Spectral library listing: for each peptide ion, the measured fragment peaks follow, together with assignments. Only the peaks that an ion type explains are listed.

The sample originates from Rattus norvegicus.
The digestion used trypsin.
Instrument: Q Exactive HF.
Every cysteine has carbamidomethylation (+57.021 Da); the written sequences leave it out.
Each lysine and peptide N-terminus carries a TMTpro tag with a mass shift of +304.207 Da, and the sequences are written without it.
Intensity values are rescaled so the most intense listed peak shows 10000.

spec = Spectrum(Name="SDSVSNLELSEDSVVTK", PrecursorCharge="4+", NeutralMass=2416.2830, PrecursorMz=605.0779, mz_values=[173.128,189.087,199.071,201.123,202.082,203.066,215.139,217.082,243.134,305.214,314.098,315.166,332.109,392.246,445.192,451.320,507.273,534.357,552.367,566.309,576.294,594.305,633.425,651.436,665.379,675.363,693.374,750.505,762.395,780.406,866.453,876.434,894.447,1007.532,1119.548,1136.574], intensity_values=[672,610,413,775,1016,441,623,1199,956,1368,767,410,1121,680,430,6270,2729,453,10000,518,2062,6699,602,3884,1447,1247,4915,431,3479,2874,583,1885,6069,2356,1075,2140], annotation=["internal LS-CO","internal SE-CO","internal SE-H2O","internal LS","internal SN","internal DS","internal LE-CO","internal SE","internal LE","tag ion","internal SED-H2O","internal SNL","internal SED","b1","internal LSED","y1","b2","y2-H2O","y2","a3","b3-H2O","b3","y3-H2O","y3","a4","b4-H2O","b4","y4","b5-H2O","b5","a6","b6-H2O","b6","b7","b8-NH3","b8"])
Estimated confidence: confident, 99%